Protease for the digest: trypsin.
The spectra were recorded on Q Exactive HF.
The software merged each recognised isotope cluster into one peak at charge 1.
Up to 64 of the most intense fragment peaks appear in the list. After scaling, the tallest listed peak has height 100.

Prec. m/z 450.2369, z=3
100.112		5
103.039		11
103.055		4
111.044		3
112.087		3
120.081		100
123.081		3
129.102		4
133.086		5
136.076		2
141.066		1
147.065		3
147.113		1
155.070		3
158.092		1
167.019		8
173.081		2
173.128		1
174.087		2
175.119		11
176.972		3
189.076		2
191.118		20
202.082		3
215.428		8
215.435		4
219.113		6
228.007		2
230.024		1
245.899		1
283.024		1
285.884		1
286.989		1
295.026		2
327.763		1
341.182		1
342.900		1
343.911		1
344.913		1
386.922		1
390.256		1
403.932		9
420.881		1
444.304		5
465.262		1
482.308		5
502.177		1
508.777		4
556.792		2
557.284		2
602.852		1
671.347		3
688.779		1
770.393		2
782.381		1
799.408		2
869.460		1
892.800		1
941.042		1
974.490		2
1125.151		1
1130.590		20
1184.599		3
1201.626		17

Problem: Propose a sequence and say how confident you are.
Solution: FANSIQEDLRR 0.99

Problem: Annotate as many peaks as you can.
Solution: 112.087 (imm(R-NH3)) | 120.081 (imm(F)) | 158.092 (y1-NH3) | 174.087 (int. NS-CO) | 175.119 (y1) | 191.118 (a2) | 202.082 (int. NS) | 219.113 (b2) | 444.304 (y3) | 465.262 (y7 2+) | 508.777 (y8 2+) | 556.792 (y9-H2O 2+) | 557.284 (y9-NH3 2+) | 671.347 (y5-NH3) | 799.408 (y6-NH3) | 1130.590 (y9) | 1184.599 (y10-NH3) | 1201.626 (y10)

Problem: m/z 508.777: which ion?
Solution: m/z 508.777 is identified as y8 2+, representing the last 8 residues (SIQEDLRR), charge 2+.